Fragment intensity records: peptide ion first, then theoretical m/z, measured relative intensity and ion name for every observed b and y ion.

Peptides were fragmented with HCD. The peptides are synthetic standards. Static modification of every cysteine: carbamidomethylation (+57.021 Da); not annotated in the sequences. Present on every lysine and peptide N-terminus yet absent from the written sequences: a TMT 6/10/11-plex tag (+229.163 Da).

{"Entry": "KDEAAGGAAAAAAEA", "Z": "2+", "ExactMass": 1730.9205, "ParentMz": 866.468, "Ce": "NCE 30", "peakList": [[1442.800,1,"b(12)"],[1371.763,3,"b(11)"],[1300.726,4,"b(10)"],[1229.689,4,"b(9)"],[1158.652,3,"b(8)"],[1087.615,2,"b(7)"],[1030.593,1,"b(6)"],[973.572,3,"b(5)"],[902.535,2,"b(4)"],[831.498,2,"b(3)"],[821.944,20,"b(14)++"],[757.422,32,"b(13)++"],[721.904,73,"b(12)++"],[702.455,5,"b(2)"],[686.385,100,"b(11)++"],[650.867,84,"b(10)++"],[615.348,51,"b(9)++"],[587.428,2,"b(1)"],[579.830,24,"b(8)++"],[544.311,7,"b(7)++"],[432.209,1,"y(5)"],[361.172,2,"y(4)"],[290.135,3,"y(3)"],[219.098,3,"y(2)"]]}

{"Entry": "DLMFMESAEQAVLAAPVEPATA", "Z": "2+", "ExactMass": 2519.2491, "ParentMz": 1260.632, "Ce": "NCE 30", "peakList": [[1836.907,22,"b(15)"],[1765.870,24,"b(14)"],[1694.833,20,"b(13)"],[1581.749,35,"b(12)"],[1482.681,27,"b(11)"],[1411.644,15,"b(10)"],[1283.585,14,"b(9)"],[1154.542,12,"b(8)"],[1083.505,7,"b(7)"],[996.473,15,"b(6)"],[939.515,6,"y(10)"],[867.431,6,"b(5)"],[826.430,6,"y(9)"],[755.393,41,"y(8)"],[736.390,3,"b(4)"],[684.356,100,"y(7)"],[589.322,5,"b(3)"],[488.235,16,"y(5)"],[359.193,92,"y(4)"],[345.197,2,"b(1)"],[262.140,4,"y(3)"],[191.103,9,"y(2)"]]}

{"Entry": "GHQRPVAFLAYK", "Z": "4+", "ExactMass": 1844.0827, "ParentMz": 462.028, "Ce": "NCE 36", "peakList": [[1122.637,5,"b(8)"],[975.569,4,"b(7)"],[723.460,2,"y(4)"],[708.410,2,"b(4)"],[653.883,10,"b(10)++"],[618.364,33,"b(9)++"],[610.376,35,"y(3)"],[561.822,100,"b(8)++"],[552.309,2,"b(3)"],[539.339,68,"y(2)"],[488.288,72,"b(7)++"],[452.769,12,"b(6)++"],[424.251,2,"b(2)"],[403.235,1,"b(5)++"],[376.276,74,"y(1)"],[354.709,8,"b(4)++"],[325.861,2,"b(7)+++"],[302.182,1,"b(6)+++"],[287.192,2,"b(1)"],[270.173,5,"y(2)++"]]}

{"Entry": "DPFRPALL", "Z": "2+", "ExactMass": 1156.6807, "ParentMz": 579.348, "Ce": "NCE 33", "peakList": [[813.498,91,"y(7)"],[745.419,4,"b(4)"],[589.318,5,"b(3)"],[569.377,2,"y(5)"],[513.800,17,"b(7)++"],[457.258,7,"b(6)++"],[442.250,3,"b(2)"],[413.276,8,"y(4)"],[373.213,28,"b(4)++"],[345.197,100,"b(1)"],[245.186,7,"y(2)"],[132.102,2,"y(1)"]]}

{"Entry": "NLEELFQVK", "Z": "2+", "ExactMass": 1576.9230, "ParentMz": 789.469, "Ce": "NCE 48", "peakList": [[1103.593,3,"b(7)"],[975.535,7,"b(6)"],[863.555,2,"y(5)"],[828.466,23,"b(5)"],[750.471,6,"y(4)"],[715.382,70,"b(4)"],[603.403,7,"y(3)"],[586.340,52,"b(3)"],[475.344,18,"y(2)"],[457.297,34,"b(2)"],[376.276,42,"y(1)"],[344.213,100,"b(1)"]]}

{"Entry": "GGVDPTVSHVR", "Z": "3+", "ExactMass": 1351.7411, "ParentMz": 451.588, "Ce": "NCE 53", "peakList": [[698.394,5,"y(6)"],[655.361,2,"b(5)"],[597.347,9,"y(5)"],[558.308,85,"b(4)"],[498.278,20,"y(4)"],[443.282,41,"b(3)"],[411.246,8,"y(3)"],[398.227,1,"y(7)++"],[344.213,100,"b(2)"],[287.192,27,"b(1)"],[274.187,20,"y(2)"],[249.643,2,"y(4)++"],[206.127,7,"y(3)++"],[175.119,52,"y(1)"]]}

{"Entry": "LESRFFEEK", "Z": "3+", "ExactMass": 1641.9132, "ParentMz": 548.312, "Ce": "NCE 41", "peakList": [[1267.652,5,"b(8)"],[1138.609,3,"b(7)"],[928.498,45,"y(5)"],[781.429,62,"y(4)"],[715.430,3,"b(4)"],[650.840,16,"y(8)++"],[634.361,100,"y(3)"],[586.319,71,"y(7)++"],[569.808,22,"b(7)++"],[559.329,26,"b(3)"],[542.803,5,"y(6)++"],[505.318,98,"y(2)"],[472.297,81,"b(2)"],[431.753,3,"b(5)++"],[376.276,88,"y(1)"],[358.219,40,"b(4)++"],[343.254,57,"b(1)"]]}

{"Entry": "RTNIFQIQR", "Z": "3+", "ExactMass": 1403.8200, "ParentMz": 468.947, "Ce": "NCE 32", "peakList": [[1019.563,5,"y(8)"],[989.573,16,"b(6)"],[918.516,6,"y(7)"],[861.514,9,"b(5)"],[804.473,9,"y(6)"],[714.446,5,"b(4)"],[691.389,59,"y(5)"],[615.861,26,"b(8)++"],[601.362,5,"b(3)"],[551.832,39,"b(7)++"],[544.320,53,"y(4)"],[495.290,100,"b(6)++"],[431.261,21,"b(5)++"],[416.262,27,"y(3)"],[357.727,13,"b(4)++"],[346.198,3,"y(5)++"],[303.178,6,"y(2)"],[301.185,9,"b(3)++"],[193.639,3,"b(1)++"],[175.119,56,"y(1)"]]}

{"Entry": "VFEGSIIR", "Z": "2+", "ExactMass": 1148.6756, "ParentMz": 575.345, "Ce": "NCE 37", "peakList": [[975.571,21,"b(7)"],[862.487,41,"b(6)"],[821.452,51,"y(7)"],[749.403,100,"b(5)"],[674.383,12,"y(6)"],[662.371,25,"b(4)"],[605.350,25,"b(3)"],[545.341,46,"y(5)"],[488.319,2,"y(4)"],[476.307,15,"b(2)"],[401.287,3,"y(3)"],[329.239,38,"b(1)"],[288.203,7,"y(2)"],[175.119,80,"y(1)"]]}

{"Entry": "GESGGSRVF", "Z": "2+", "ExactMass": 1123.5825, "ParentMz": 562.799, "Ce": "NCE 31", "peakList": [[838.405,8,"y(8)"],[709.363,26,"y(7)"],[704.341,14,"b(6)"],[622.331,6,"y(6)"],[617.309,19,"b(5)"],[560.288,14,"b(4)"],[503.266,8,"b(3)"],[480.259,32,"b(8)++"],[430.725,100,"b(7)++"],[416.234,19,"b(2)"],[287.192,5,"b(1)"],[265.155,6,"y(2)"],[166.086,10,"y(1)"]]}

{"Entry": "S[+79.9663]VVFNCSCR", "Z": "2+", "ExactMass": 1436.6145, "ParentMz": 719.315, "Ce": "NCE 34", "peakList": [[1041.460,72,"y(8)"],[942.392,81,"y(7)"],[856.417,16,"b(5)"],[843.324,94,"y(6)"],[742.374,23,"b(4)"],[696.255,49,"y(5)"],[595.305,57,"b(3)"],[582.212,31,"y(4)"],[496.237,8,"b(2)"],[422.182,27,"y(3)"],[397.169,100,"b(1)"],[335.150,24,"y(2)"],[175.119,100,"y(1)"]]}

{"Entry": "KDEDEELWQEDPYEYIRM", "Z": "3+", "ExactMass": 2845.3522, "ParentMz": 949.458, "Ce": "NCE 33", "peakList": [[1642.757,2,"y(12)"],[1529.673,5,"y(11)"],[1503.773,2,"b(8)"],[1343.594,12,"y(10)"],[1317.694,12,"b(7)"],[1215.535,15,"y(9)"],[1204.610,13,"b(6)"],[1133.034,2,"b(14)++"],[1086.492,13,"y(8)"],[1075.567,3,"b(5)"],[1068.512,2,"b(13)++"],[986.981,1,"b(12)++"],[971.466,100,"y(7)"],[946.525,6,"b(4)"],[938.454,44,"b(11)++"],[880.941,11,"b(10)++"],[874.413,6,"y(6)"],[831.498,1,"b(3)"],[816.419,25,"b(9)++"],[752.390,26,"b(8)++"],[711.349,7,"y(5)"],[702.455,3,"b(2)"],[659.351,79,"b(7)++"],[602.809,81,"b(6)++"],[587.428,4,"b(1)"],[582.307,12,"y(4)"],[538.287,15,"b(5)++"],[486.236,4,"y(7)++"],[473.766,41,"b(4)++"],[419.243,4,"y(3)"],[416.252,6,"b(3)++"],[351.731,17,"b(2)++"],[306.159,5,"y(2)"],[294.218,2,"b(1)++"]]}

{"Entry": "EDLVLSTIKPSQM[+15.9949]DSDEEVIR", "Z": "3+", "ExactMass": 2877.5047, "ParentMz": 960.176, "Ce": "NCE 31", "peakList": [[1457.898,4,"b(9)"],[1421.621,21,"y(12)"],[1352.704,4,"b(20)++"],[1296.162,4,"b(19)++"],[1260.657,7,"y(20)++"],[1246.628,7,"b(18)++"],[1203.143,11,"y(19)++"],[1146.601,4,"y(18)++"],[1117.585,14,"b(16)++"],[1100.640,4,"b(8)"],[1097.067,7,"y(17)++"],[1040.525,7,"y(16)++"],[1016.555,18,"b(14)++"],[997.009,4,"y(15)++"],[987.556,4,"b(7)"],[946.485,7,"y(14)++"],[889.943,7,"y(13)++"],[886.508,7,"b(6)"],[885.524,7,"b(12)++"],[847.416,25,"y(7)"],[821.495,4,"b(11)++"],[799.476,11,"b(5)"],[729.453,100,"b(9)++"],[711.314,7,"y(12)++"],[686.392,18,"b(4)"],[645.357,25,"y(5)"],[587.324,11,"b(3)"],[516.314,7,"y(4)"],[474.240,29,"b(2)"],[387.271,7,"y(3)"],[359.213,7,"b(1)"],[175.119,14,"y(1)"]]}